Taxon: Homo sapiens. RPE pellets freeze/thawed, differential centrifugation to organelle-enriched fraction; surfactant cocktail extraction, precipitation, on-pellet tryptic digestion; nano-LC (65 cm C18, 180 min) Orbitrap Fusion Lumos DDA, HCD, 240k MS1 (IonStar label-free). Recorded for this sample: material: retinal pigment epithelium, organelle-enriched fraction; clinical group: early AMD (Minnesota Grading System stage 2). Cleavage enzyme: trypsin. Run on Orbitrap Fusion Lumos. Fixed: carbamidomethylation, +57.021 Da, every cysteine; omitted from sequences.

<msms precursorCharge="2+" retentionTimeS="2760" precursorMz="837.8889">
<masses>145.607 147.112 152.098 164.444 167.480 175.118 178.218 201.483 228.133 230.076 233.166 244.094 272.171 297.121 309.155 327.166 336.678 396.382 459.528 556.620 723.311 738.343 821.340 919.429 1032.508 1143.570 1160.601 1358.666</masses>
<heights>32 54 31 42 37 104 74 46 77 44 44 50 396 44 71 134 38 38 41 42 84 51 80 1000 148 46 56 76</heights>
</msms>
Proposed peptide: NDSPTQIPVSSDVCR
Match confidence: probable
Modified residues: only the fixed ones | Elemental formula: C67H111N21O27S | Calculated monoisotopic mass: 1673.7679 Da | Cleavages seen: 6 of 14 | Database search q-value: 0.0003 | From protein: TBC1 domain family member 15 (TBC1D15, Q8TC07) | Organism: Homo sapiens | Neutral mass: 1673.763 Da
Peaks accounted for: 919.429 (y8); 1032.508 (y9); 327.166 (int(PTQ)); 175.118 (y1); 723.311 (y6); 1358.666 (y12); 309.155 (int(PTQ-H2O)); 738.343 (b7-H2O); 230.076 (b2)